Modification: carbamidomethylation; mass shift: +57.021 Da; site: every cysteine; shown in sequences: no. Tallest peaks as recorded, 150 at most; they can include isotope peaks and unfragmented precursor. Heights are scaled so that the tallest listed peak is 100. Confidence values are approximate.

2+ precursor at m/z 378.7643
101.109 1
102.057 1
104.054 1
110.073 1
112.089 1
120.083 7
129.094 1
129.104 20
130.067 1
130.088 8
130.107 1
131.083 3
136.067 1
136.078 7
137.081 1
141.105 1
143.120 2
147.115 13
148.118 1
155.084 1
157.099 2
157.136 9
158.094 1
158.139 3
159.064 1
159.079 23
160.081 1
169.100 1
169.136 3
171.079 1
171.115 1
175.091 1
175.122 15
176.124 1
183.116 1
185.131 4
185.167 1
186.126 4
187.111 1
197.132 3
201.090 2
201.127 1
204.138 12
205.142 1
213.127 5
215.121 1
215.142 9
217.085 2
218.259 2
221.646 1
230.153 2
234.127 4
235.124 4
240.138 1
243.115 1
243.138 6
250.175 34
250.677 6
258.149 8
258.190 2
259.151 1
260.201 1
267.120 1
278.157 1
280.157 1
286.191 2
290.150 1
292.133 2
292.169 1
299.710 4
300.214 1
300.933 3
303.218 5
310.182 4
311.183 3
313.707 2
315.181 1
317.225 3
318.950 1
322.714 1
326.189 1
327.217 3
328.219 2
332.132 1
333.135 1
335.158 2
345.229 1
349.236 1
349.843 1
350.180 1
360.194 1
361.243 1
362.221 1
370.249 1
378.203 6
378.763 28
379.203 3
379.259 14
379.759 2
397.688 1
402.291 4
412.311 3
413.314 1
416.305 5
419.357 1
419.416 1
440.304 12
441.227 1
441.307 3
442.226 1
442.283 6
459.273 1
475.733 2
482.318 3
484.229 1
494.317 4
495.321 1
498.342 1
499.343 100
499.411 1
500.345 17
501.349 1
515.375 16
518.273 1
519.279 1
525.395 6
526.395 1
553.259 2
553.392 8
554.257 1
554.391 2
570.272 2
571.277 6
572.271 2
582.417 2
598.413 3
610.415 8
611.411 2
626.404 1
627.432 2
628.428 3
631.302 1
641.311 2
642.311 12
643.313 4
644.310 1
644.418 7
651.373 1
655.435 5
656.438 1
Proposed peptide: RVAILGK, 0.75
Ion assignments:
- 101.109: immonium K
- 112.089: immonium R-NH3
- 129.104: y1-H2O
- 130.088: y1-NH3
- 130.107: y1-H2O M+1
- 147.115: y1
- 148.118: y1 M+1
- 186.126: y2-H2O
- 187.111: y2-NH3
- 204.138: y2
- 205.142: y2 M+1
- 317.225: y3
- 327.217: b3
- 370.249: parent-NH3²⁺
- 378.763: parent²⁺
- 412.311: a4
- 413.314: a4 M+1
- 440.304: b4
- 441.307: b4 M+1
- 525.395: a5
- 526.395: a5 M+1
- 553.392: b5
- 554.391: b5 M+1
- 582.417: a6
- 610.415: b6

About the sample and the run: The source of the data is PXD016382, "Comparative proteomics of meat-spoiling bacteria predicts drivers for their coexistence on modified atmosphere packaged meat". Sample details: material: bacterial cells; medium: meat simulation medium; time: exponential growth phase. The peptides result from digestion with trypsin. Mass spectrometer Q Exactive HF-X, fragmentation HCD.